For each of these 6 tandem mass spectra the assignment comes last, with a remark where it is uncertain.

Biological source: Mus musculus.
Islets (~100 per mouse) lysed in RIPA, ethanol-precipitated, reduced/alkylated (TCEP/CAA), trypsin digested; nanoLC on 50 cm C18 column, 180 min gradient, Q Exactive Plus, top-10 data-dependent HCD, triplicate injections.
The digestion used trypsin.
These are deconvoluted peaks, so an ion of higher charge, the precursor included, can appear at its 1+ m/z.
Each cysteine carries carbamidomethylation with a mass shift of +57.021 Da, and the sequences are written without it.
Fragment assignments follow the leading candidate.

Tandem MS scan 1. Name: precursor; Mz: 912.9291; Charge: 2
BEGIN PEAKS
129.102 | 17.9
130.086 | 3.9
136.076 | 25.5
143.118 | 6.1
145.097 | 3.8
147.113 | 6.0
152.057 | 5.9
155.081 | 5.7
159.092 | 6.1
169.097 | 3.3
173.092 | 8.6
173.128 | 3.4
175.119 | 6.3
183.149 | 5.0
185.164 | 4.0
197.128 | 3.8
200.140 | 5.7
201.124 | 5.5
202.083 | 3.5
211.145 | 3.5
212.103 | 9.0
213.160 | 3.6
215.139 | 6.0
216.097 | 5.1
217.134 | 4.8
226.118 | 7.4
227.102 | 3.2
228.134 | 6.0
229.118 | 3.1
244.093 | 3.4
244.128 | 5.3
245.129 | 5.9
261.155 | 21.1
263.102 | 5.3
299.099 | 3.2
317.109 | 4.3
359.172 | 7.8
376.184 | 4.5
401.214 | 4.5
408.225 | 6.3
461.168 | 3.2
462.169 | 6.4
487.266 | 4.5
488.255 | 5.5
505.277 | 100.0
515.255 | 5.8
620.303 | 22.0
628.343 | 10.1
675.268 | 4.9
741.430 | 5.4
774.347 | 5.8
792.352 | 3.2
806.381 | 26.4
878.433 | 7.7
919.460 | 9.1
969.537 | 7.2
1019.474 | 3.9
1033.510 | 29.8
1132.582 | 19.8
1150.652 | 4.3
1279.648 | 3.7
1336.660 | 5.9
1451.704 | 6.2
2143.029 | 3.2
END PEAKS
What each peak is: nothing assigned
First choice: unidentified

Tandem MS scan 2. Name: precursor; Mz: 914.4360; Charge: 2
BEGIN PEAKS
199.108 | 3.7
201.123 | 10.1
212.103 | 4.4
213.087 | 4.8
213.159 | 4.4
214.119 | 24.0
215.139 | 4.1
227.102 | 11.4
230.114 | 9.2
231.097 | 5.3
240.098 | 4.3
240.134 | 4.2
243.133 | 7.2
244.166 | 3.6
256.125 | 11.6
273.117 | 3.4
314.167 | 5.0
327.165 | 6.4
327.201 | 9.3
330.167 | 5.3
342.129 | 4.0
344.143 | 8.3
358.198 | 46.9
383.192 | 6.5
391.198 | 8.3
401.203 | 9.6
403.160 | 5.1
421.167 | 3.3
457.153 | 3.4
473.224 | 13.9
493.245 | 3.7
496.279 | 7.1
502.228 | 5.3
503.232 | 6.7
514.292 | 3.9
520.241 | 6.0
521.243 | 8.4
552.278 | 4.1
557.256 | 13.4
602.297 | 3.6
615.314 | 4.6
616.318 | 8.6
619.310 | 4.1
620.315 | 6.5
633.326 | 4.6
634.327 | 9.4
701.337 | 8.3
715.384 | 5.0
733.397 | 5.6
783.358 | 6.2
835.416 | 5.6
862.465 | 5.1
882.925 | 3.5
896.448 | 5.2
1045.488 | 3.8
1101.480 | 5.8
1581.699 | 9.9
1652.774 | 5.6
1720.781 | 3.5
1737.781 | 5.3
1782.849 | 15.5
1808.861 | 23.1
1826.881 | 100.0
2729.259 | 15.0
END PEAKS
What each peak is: nothing assigned
First choice: no peptide assigned

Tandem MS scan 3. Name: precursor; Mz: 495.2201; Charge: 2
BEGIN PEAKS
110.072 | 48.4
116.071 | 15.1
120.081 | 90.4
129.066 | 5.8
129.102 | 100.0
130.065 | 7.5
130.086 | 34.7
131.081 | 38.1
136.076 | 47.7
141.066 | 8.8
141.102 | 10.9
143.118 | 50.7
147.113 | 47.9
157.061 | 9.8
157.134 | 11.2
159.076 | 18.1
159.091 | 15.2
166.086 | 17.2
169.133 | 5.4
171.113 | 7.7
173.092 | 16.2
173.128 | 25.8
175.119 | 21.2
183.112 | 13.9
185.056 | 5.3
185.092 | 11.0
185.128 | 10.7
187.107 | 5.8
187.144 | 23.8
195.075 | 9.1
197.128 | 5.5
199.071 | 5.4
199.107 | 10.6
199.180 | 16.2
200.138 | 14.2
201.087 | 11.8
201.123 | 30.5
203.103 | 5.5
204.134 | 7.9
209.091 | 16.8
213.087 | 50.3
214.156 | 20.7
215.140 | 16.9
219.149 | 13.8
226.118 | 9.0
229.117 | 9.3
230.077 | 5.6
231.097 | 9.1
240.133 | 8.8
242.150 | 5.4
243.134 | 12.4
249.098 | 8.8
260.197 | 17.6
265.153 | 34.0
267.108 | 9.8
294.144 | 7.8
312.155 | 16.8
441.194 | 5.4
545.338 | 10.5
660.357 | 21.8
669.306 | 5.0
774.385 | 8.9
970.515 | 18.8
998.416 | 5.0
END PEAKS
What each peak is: nothing assigned
First choice: unknown

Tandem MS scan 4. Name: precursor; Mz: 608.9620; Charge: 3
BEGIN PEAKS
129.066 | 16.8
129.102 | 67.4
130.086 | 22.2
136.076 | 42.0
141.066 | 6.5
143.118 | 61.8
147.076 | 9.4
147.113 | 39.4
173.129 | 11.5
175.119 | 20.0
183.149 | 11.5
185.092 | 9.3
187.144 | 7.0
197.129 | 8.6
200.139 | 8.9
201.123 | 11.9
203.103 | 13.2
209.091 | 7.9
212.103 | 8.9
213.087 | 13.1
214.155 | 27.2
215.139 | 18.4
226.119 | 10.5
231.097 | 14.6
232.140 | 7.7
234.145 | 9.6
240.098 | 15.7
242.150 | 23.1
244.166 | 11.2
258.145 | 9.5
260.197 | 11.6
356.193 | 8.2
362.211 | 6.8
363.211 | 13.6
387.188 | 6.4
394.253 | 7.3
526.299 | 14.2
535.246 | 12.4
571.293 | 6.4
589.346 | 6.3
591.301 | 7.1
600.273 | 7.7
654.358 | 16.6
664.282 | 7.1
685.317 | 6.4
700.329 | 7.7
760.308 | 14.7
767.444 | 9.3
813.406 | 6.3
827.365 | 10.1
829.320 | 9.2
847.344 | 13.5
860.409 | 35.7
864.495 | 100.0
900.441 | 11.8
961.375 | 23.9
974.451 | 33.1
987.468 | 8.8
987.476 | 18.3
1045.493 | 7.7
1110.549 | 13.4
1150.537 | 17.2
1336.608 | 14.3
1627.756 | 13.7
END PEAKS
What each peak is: y1-H2O = 129.102, y1-NH3 = 130.086, y1 = 147.113, b2-H2O = 226.119, y2-H2O = 258.145, y4 = 526.299, int PLQHL = 589.346, y5 = 654.358, b8 = 760.308, y6 = 767.444, b9 = 847.344, y7 = 864.495
First choice: KDEESGGGSNPLQHLEK
Estimated probability: 0.90

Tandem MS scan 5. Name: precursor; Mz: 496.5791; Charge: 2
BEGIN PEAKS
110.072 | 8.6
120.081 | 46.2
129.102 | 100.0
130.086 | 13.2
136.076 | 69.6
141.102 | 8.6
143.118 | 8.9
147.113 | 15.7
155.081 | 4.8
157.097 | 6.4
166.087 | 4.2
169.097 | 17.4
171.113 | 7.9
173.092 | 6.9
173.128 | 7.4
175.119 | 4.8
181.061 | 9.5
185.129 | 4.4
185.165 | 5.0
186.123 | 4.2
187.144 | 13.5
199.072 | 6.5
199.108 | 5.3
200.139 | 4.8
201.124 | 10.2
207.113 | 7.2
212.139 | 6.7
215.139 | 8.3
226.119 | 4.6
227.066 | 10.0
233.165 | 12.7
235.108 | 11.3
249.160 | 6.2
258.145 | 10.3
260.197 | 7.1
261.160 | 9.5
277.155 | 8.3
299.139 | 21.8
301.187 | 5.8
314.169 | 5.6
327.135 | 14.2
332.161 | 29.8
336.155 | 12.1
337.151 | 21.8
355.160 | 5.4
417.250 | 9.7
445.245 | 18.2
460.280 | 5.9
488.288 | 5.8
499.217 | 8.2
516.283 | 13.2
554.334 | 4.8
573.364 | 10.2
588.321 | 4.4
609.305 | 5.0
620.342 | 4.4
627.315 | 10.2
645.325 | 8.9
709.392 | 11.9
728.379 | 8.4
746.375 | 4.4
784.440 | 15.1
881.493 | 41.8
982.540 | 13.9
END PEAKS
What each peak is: nothing assigned
First choice: none found

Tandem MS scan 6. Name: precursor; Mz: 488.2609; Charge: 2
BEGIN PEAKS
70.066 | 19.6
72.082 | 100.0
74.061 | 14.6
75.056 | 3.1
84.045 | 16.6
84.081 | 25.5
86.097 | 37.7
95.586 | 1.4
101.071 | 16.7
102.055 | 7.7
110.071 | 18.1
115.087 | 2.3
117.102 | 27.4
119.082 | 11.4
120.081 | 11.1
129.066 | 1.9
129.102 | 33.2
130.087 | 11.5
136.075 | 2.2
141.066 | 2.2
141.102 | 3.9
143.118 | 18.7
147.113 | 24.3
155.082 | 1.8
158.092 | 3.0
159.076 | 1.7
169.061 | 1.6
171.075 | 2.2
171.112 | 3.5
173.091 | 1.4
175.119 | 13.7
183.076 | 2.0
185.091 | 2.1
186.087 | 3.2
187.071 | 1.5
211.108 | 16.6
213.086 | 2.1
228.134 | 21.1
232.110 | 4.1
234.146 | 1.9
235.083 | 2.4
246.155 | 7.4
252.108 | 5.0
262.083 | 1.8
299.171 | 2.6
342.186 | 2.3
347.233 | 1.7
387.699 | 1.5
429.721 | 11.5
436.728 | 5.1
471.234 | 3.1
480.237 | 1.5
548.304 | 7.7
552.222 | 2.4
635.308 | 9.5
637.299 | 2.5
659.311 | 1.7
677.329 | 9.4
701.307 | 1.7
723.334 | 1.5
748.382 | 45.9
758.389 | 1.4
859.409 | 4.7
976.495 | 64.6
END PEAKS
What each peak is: nothing assigned
First choice: unassigned